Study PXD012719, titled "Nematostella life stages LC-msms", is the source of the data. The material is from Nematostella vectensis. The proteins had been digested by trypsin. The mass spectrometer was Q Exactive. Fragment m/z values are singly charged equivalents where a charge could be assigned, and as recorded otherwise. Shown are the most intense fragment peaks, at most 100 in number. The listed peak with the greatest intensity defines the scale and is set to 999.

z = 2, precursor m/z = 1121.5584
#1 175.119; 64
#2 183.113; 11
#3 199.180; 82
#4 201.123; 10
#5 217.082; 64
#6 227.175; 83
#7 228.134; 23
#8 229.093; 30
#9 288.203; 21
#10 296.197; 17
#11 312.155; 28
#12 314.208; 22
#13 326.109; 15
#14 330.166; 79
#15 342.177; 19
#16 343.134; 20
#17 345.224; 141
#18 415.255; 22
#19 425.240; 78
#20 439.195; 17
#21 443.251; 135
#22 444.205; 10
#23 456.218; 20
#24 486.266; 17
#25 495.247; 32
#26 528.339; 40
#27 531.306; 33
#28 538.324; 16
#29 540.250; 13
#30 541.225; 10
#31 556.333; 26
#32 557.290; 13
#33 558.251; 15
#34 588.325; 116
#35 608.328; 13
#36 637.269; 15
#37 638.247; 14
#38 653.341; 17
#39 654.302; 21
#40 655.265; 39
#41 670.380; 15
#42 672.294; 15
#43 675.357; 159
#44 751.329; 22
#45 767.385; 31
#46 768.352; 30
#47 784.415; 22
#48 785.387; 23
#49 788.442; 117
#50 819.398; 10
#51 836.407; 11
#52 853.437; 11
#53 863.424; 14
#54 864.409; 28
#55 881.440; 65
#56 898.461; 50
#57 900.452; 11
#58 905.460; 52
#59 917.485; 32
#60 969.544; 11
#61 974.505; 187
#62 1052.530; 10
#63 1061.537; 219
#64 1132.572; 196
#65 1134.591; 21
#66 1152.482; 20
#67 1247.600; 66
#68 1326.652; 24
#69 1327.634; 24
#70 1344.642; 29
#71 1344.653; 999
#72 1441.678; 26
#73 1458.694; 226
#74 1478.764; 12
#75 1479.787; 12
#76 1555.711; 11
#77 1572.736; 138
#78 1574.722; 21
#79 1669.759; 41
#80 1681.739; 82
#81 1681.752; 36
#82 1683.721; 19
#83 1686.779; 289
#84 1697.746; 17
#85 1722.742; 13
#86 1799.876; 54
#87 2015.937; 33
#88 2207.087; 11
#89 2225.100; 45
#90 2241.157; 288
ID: LISEINNNPDASGELSGWGLR
Estimated confidence: 99%
Elemental formula: C96H152N28O34
Calculated mass: 2241.1026 Da
Mass error: -0.1 ppm
Explained intensity: 79%
Backbone bonds with an ion: 19 of 20
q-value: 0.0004
Measured neutral mass: 2241.102 Da
Order taken from the database: none
Fragment matches: y(1) (175.12), int. IS-H2O (183.11), a(2) (199.18), int. IS (201.12), int. SE (217.08), b(2) (227.18), int. IN (228.13), int. NN (229.09), y(2) (288.20), b(3)-H2O (296.20), int. ISE-H2O (312.16), b(3) (314.21), int. ISE (330.17), int. INN (342.18), int. NNN (343.13), y(3) (345.22), a(4) (415.26), b(4)-H2O (425.24), b(4) (443.25), int. INNN (456.22), a(5) (528.34), y(4) (531.31), b(5)-H2O (538.32), b(5) (556.33), y(5) (588.33), b(6) (670.38), y(6) (675.36), b(7)-NH3 (767.39), b(7) (784.42), y(7) (788.44), b(8)-NH3 (881.44), b(8) (898.46), y(8) (917.49), y(9) (974.51), y(10) (1061.54), y(11) (1132.57), y(12) (1247.60), y(13)-H2O (1326.65), y(13)-NH3 (1327.63), y(13) (1344.65), y(14)-NH3 (1441.68), y(14) (1458.69), y(15)-NH3 (1555.71), y(15) (1572.74), y(16)-NH3 (1669.76), y(16) (1686.78), y(17) (1799.88), y(19) (2015.94)